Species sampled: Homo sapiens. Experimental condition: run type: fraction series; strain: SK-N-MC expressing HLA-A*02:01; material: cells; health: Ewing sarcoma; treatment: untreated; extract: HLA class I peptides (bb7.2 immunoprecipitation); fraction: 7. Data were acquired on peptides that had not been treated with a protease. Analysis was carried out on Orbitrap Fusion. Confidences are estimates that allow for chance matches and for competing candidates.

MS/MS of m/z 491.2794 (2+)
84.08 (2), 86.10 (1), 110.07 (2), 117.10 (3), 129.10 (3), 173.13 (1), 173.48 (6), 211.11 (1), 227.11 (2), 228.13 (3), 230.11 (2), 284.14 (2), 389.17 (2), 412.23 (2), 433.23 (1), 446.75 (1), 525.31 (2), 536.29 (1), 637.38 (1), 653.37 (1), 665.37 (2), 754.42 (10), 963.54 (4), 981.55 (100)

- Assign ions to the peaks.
  981.55 = parent, 754.42 = y7, 228.13 = b2, 525.31 = y5, 412.23 = y4, 284.14 = y3, 84.08 = K-17 immonium, 110.07 = H immonium, 227.11 = y2, 433.23 = y8-17^2+, 211.11 = b2-17, 446.75 = b8^2+, 86.10 = L/I immonium, 653.37 = y6

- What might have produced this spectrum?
  #1 VQTQIKGHA (0.99)

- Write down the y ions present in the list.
  y2, y3, y4, y5, y6 and y7.

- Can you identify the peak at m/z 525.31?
  Peak m/z 525.31 -> y5: the last 5 residues (IKGHA), charge 1+.

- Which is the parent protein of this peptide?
  NADH dehydrogenase [ubiquinone] 1 alpha subcomplex assembly factor 2 (NDUFAF2, Q8N183), residues 125 to 133.